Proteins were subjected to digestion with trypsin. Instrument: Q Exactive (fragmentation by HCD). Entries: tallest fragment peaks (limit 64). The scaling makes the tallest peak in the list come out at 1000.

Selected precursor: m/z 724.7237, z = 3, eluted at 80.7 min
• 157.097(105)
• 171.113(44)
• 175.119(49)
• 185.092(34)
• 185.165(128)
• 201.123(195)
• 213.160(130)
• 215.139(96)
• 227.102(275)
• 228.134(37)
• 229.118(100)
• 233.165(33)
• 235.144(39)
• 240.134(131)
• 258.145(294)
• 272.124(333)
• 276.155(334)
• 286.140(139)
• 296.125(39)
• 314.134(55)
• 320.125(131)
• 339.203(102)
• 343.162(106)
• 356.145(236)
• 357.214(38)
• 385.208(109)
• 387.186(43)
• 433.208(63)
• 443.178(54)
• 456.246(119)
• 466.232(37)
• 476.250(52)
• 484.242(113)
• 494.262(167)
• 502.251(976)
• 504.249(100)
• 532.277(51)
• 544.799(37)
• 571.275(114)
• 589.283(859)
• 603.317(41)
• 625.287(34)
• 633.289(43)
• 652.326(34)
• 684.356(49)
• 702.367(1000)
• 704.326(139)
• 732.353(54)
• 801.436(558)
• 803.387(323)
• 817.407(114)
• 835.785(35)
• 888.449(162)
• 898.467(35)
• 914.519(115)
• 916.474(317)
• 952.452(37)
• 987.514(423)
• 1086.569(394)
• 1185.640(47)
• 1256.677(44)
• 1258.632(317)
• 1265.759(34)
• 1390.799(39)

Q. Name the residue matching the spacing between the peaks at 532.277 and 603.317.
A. The spacing comes out at 71.040. That corresponds to alanine (A), residue mass 71.037.

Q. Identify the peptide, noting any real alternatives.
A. VN(deam)GFIAEALAVGDLVLSPEEK - 0.95

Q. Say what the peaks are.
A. int VG 157.097, int AV 171.113, int SP 185.092, int LV-28 185.165, int LS 201.123, int LV 213.160, int PE 227.102, int AVG 228.134, int DL 229.118, y_2-18 258.145, b_3 272.124, y_2 276.155, y_5-18^2 286.140, int SPE-18 296.125, int SPE 314.134, int N(deam)GF 320.125, int AVGD 343.162, int PEE 356.145, int IAEA 385.208, y_3-18 387.186, int N(deam)GFI 433.208, int SPEE 443.178, y_4-18 484.242, y_4 502.251, b_5 532.277, y_5-18 571.275, y_5 589.283, b_6 603.317, y_6-18 684.356, y_6 702.367, b_7 732.353, y_7 801.436, b_8 803.387, b_9-18 898.467, y_8 914.519, b_9 916.474, b_10 987.514, prec^2 1086.569, y_11 1185.640, y_12 1256.677, b_13 1258.632